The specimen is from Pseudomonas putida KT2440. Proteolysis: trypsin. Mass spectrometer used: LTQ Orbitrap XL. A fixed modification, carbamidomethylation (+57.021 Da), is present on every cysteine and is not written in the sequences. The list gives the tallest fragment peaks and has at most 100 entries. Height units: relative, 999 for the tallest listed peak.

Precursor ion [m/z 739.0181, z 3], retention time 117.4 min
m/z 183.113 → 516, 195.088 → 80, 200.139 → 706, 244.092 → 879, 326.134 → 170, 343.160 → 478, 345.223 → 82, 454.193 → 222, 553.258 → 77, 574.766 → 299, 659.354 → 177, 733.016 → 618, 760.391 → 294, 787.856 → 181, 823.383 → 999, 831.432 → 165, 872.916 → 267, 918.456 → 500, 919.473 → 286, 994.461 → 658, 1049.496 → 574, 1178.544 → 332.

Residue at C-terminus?
R (arginine).

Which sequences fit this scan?
QVDQVATASHEMSATAQDVAR
Conf.: 0.99

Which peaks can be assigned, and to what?
200.139 (a_2), 244.092 (internal DQ), 326.134 (b_3-NH3), 343.160 (b_3), 345.223 (y_3), 454.193 (b_4-NH3), 553.258 (b_5-NH3), 574.766 (b_11-H2O(2+)), 659.354 (y_6), 733.016 (parent-H2O(3+)), 760.391 (y_7), 787.856 (y_15(2+)), 823.383 (y_16(2+)), 831.432 (y_8), 872.916 (y_17(2+)), 918.456 (y_9), 994.461 (y_19(2+)), 1049.496 (y_10), 1178.544 (y_11)

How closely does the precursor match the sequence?
Calculated m/z 739.0184 implies an error of -0.5 ppm.

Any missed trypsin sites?
None were missed.